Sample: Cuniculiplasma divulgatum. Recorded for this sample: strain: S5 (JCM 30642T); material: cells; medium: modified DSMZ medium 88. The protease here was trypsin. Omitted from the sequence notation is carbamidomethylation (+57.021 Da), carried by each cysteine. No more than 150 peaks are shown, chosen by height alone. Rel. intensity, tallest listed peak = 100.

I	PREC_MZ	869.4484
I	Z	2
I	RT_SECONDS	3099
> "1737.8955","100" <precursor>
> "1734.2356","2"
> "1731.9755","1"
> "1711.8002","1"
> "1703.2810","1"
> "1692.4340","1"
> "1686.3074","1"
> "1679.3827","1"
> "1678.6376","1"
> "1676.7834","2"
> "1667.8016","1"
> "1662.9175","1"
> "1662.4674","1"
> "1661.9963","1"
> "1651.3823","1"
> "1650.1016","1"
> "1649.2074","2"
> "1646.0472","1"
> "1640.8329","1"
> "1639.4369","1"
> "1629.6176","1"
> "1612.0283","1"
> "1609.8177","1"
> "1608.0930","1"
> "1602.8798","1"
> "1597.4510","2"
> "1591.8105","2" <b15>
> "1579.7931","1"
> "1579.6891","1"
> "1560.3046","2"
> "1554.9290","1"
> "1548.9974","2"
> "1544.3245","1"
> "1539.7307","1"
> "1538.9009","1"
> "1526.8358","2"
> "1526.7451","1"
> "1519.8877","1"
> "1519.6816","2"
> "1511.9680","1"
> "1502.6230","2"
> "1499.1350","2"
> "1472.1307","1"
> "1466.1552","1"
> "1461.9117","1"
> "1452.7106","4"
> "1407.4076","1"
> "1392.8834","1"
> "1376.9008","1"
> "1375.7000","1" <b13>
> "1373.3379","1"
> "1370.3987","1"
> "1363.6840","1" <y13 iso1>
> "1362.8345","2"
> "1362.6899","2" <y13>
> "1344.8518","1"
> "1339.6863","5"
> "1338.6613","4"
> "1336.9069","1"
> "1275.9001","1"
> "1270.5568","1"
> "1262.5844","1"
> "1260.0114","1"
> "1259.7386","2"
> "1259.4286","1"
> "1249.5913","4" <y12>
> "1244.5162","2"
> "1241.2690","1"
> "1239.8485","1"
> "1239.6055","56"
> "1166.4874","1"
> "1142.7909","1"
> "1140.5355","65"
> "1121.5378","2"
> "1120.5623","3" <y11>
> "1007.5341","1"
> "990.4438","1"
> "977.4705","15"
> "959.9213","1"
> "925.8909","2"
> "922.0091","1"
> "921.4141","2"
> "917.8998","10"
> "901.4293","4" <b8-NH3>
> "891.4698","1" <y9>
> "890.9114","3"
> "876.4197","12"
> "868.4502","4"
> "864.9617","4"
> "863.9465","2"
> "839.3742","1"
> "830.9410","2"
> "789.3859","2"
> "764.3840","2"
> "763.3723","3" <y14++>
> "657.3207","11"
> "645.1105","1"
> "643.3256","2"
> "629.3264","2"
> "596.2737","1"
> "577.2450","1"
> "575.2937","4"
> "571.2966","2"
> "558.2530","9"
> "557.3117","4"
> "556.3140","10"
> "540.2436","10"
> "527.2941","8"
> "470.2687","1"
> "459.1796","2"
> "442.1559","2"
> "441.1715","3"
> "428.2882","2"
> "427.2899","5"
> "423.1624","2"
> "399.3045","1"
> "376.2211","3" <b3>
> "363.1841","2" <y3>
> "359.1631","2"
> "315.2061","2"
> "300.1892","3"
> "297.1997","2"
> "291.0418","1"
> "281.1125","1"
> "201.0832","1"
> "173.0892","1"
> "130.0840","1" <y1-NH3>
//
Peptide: IVYIENDATATAISEK - fairly high, 90%
Modifications: none; Chemical formula: C76H124N18O28; Calculated mass: 1736.8832 Da; Bond coverage: 7 of 15; Precursor neutral mass: 1736.882 Da; Residues whose order the peaks leave open: I1-V2, N6-D7, A8-I13, S14-E15